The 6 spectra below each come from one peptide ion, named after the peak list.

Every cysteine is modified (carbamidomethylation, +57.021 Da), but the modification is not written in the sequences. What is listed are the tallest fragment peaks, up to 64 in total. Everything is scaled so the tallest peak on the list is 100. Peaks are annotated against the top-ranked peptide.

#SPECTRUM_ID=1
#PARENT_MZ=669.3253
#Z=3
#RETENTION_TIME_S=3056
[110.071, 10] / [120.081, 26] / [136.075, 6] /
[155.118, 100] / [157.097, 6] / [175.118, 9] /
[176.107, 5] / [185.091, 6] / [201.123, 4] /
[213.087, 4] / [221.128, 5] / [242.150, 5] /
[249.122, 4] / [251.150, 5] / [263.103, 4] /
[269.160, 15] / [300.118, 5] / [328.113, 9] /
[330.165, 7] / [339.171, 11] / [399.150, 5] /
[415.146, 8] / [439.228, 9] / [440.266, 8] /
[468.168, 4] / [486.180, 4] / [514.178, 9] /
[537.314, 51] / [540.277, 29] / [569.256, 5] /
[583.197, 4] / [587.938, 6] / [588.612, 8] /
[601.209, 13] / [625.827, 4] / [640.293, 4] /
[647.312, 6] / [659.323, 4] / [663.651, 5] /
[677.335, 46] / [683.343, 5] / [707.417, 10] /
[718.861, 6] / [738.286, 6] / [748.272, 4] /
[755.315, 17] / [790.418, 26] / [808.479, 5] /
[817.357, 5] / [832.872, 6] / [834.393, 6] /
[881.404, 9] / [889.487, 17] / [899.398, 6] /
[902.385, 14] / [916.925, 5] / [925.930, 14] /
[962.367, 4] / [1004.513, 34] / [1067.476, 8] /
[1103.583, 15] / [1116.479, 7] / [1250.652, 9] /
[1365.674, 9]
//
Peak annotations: 175.118 y1 +R, 439.228 y3 +YT, 540.277 y4 +T, 677.335 y5 +H, 339.171 y5^2, 790.418 y6 +L, 889.487 y7 +V, 1004.513 y8 +D, 1103.583 y9 +V, 1250.652 y10 +F, 625.827 y10^2, 1365.674 y11 +D, 683.343 y11^2, 718.861 y12^2 +A, 588.612 y15^3 +PDD, 925.930 y16^2 +S, 659.323 y5-H2O, 330.165 y5-H2O^2, 916.925 y16-H2O^2, 738.286 b7-H2O, 157.097 internal-SP-CO, 185.091 internal-SP, 213.087 internal-PD, 251.150 internal-LH, 263.103 internal-DF, 300.118 internal-SPD, 328.113 internal-PDD, 399.150 internal-PDDA, 415.146 internal-SPDD, 514.178 internal-PDDAD, 110.071 Imm-H, 120.081 Imm-F, 136.075 Imm-Y
Candidates:
1. [Acetyl]-LSPDDADFVDVLHTYTR - 90%
Modifications: acetylation on the N-terminus | Monoisotopic mass: 2004.9429 Da | Mass error: +5.6 ppm

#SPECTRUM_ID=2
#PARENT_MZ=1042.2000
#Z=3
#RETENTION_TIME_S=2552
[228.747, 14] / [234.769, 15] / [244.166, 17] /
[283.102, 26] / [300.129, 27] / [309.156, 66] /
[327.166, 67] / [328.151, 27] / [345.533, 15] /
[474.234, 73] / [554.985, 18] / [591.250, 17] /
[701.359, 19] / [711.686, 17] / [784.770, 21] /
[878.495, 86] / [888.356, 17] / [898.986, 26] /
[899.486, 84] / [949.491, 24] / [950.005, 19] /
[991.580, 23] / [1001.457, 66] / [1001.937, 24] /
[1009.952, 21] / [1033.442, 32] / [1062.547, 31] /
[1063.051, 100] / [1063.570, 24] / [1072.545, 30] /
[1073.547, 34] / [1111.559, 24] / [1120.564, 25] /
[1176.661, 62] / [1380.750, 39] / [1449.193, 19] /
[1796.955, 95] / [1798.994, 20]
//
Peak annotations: 878.495 y7, 991.580 y8 +L, 1176.661 y10 +AN, 1380.750 y12 +GF, 1796.955 y16, 898.986 y16^2, 1062.547 y19^2 +PET, 300.129 b2 +[Carbamyl]-QQ, 283.102 b2-NH3, 309.156 internal-QPT-H2O, 327.166 internal-QPT, 328.151 internal-PET, 474.234 internal-PTQF, 701.359 internal-PTQFIN, 899.486 y16^2+i, 1063.051 y19^2+i
Candidates:
1. [Carbamyl]-QQPTQFINPETPGYVGFANLPNQVHRK with an M+1 precursor - 90%
Modifications: carbamylation on the N-terminus | Monoisotopic mass: 3122.5686 Da

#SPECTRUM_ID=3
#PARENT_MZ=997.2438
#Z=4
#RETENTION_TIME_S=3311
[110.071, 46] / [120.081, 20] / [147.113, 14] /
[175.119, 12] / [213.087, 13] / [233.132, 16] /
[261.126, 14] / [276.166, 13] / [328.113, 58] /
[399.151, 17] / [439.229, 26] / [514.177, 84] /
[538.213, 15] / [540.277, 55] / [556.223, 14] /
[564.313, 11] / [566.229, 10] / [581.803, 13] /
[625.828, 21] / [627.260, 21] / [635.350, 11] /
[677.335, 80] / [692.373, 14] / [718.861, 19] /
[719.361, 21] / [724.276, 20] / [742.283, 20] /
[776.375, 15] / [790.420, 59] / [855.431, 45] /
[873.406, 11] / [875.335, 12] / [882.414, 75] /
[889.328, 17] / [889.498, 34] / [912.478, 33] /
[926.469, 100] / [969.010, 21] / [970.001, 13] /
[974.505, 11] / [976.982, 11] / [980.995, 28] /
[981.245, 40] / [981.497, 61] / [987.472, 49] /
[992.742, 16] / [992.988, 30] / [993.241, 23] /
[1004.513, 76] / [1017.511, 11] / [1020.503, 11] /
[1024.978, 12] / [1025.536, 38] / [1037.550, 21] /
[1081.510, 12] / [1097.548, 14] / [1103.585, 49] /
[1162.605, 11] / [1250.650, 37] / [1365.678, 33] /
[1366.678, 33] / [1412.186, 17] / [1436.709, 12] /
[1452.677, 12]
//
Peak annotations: 175.119 y1 +R, 276.166 y2 +T, 439.229 y3 +Y, 540.277 y4 +T, 677.335 y5 +H, 790.420 y6 +L, 1004.513 y8 +DV, 1103.585 y9 +V, 1250.650 y10 +F, 625.828 y10^2, 1365.678 y11 +D, 1436.709 y12 +A, 718.861 y12^2, 776.375 y13^2 +D, 882.414 y15^2 +PD, 873.406 y15-H2O^2, 981.245 parent-CH4SO^4, 992.742 parent-H2O^4, 992.988 parent-NH3^4, 213.087 internal-DP, 328.113 internal-PDD, 399.151 internal-PDDA, 514.177 internal-PDDAD, 110.071 Imm-H, 120.081 Imm-F, 719.361 y12^2+i, 981.497 parent-CH4SO^4+i, 993.241 parent-NH3^4+i, 1366.678 y11+i
Candidates:
1. ITGLDPAGPM[Oxidation]FEGADIHKRLSPDDADFVDVLHTYTR - 90%
Modifications: oxidation on M10 | Monoisotopic mass: 3984.9316 Da | Mass error: +3.6 ppm

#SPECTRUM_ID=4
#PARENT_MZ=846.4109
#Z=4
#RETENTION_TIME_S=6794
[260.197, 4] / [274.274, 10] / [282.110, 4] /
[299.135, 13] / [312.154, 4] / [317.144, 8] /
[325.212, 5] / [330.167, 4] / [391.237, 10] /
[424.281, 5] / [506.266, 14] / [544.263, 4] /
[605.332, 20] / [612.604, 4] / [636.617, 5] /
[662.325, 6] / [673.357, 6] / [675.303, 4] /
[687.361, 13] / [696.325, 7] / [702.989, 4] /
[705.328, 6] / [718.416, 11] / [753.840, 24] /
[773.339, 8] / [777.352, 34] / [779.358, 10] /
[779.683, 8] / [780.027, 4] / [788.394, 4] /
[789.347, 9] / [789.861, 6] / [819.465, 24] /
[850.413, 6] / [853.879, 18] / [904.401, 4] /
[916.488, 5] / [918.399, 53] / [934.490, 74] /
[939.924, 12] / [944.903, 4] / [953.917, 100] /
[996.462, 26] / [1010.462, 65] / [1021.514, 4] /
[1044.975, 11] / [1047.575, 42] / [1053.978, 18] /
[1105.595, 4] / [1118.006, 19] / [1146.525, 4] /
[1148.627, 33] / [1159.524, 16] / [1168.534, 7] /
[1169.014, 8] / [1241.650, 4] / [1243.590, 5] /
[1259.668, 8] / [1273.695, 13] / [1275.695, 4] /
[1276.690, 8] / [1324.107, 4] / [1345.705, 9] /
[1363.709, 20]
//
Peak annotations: 260.197 y2 +IK, 391.237 y3 +M, 506.266 y4 +D, 605.332 y5 +V, 718.416 y6 +I, 819.465 y7 +T, 934.490 y8 +D, 1047.575 y9 +I, 1148.627 y10 +T, 1276.690 y11 +Q, 1363.709 y12 +S, 788.394 y21^3, 662.325 b6, 777.352 b7 +D, 696.325 b12^2, 753.840 b13^2 +D, 853.879 b15^2 +AE, 918.399 b16^2 +E, 612.604 b16^3, 953.917 b17^2 +A, 1010.462 b18^2 +I, 1053.978 b19^2 +S, 702.989 b19^3, 1118.006 b20^2 +Q, 1168.534 b21^2 +T, 779.358 b21^3, 916.488 y8-H2O, 1345.705 y12-H2O, 673.357 y12-H2O^2, 1044.975 b19-H2O^2, 1159.524 b21-H2O^2, 1324.107 b24-H2O^2, 299.135 internal-SQT-H2O, 312.154 internal-TID-H2O, 317.144 internal-SQT, 330.167 internal-TID
Candidates:
1. RN[Deamidated]FTAADWGQSRDAEEAISQTIDTIVDMIK - 99%
Modifications: deamidation on N2 | Monoisotopic mass: 3381.6147 Da | Mass error: -0.1 ppm

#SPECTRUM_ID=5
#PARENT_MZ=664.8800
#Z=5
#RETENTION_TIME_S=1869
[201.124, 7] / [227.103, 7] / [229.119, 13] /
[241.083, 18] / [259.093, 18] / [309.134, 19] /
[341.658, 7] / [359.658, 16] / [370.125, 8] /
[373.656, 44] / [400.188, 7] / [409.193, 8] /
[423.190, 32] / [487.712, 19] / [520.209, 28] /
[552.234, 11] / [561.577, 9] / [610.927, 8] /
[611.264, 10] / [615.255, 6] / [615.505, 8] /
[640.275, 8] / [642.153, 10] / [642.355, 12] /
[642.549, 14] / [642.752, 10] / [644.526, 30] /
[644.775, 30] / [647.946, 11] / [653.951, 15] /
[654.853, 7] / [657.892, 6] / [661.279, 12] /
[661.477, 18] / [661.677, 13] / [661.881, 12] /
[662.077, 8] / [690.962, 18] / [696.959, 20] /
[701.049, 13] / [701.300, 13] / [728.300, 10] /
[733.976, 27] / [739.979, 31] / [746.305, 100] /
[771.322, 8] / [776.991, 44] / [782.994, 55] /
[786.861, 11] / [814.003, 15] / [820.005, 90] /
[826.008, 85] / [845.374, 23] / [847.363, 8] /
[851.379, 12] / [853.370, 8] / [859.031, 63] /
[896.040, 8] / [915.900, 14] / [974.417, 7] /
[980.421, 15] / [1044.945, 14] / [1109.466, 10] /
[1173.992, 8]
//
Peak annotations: 786.861 y12^2, 851.379 y13^2 +E, 915.900 y14^2 +E, 980.421 y15^2 +E, 653.951 y15^3, 1044.945 y16^2 +E, 696.959 y16^3, 1109.466 y17^2 +E, 739.979 y17^3, 1173.992 y18^2 +E, 782.994 y18^3, 826.008 y19^3 +E, 859.031 y20^3 +V, 520.209 b4, 309.134 b5^2 +P, 746.305 b6 +E, 373.656 b6^2, 845.374 b7 +V, 423.190 b7^2, 974.417 b8 +E, 487.712 b8^2, 552.234 b9^2 +E, 728.300 b6-H2O, 661.279 parent-H2O^5, 661.477 parent-NH3^5, 201.124 internal-EV-CO, 227.103 internal-EP, 229.119 internal-EV, 241.083 internal-EE-H2O, 259.093 internal-EE, 661.677 parent-NH3^5+i, 661.881 parent-NH3^5+2i, 662.077 parent-NH3^5+3i
Candidates:
1. M[Oxidation]KDEPEVEEEEEEEEEEEKEKEEHEK - 90%
Modifications: oxidation on M1 | Monoisotopic mass: 3319.3569 Da | Mass error: +2.0 ppm

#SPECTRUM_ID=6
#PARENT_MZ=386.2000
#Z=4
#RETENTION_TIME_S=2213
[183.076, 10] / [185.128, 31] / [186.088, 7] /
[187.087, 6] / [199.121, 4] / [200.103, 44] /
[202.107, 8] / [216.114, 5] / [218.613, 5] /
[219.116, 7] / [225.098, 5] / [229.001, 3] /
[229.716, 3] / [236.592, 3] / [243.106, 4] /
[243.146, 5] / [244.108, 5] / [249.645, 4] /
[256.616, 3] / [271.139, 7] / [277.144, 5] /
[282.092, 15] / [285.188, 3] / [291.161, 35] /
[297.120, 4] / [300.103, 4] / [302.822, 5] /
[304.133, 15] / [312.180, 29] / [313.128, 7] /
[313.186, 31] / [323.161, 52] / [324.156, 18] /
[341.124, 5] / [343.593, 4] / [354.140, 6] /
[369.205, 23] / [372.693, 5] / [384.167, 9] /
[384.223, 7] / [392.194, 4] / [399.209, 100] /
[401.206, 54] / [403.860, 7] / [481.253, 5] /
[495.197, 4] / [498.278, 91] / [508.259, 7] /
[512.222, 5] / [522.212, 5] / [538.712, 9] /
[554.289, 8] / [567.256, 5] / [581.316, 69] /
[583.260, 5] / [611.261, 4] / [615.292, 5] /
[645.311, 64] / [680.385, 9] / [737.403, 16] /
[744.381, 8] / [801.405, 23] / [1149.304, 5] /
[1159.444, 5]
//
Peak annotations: 312.180 y2 +HR, 399.209 y3 +S, 498.278 y4 +V, 249.645 y4^2, 645.311 y5 +M[Oxidation], 323.161 y5^2, 744.381 y6 +V, 372.693 y6^2, 801.405 y7 +G, 401.206 y7^2, 615.292 y11^2, 185.128 b2 +LA, 313.186 b3 +Q, 384.223 b4 +A, 481.253 y4-NH3, 581.316 y5-CH4SO, 291.161 y5-CH4SO^2, 680.385 y6-CH4SO, 737.403 y7-CH4SO, 369.205 y7-CH4SO^2, 392.194 y7-H2O^2, 285.188 a3, 186.088 internal-AN, 200.103 internal-AQ, 216.114 internal-GW-CO, 225.098 internal-SH, 243.106 internal-ANG, 244.108 internal-GW, 271.139 internal-AQA, 304.133 internal-GVM[Oxidation]
Candidates:
1. LAQANGWGVM[Oxidation]VSHR - 99%
Modifications: oxidation on M10 | Monoisotopic mass: 1540.7569 Da | Mass error: +9.1 ppm

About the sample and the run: Origin (species): Homo sapiens. Cleaved with trypsin. Ion dissociation was performed by HCD.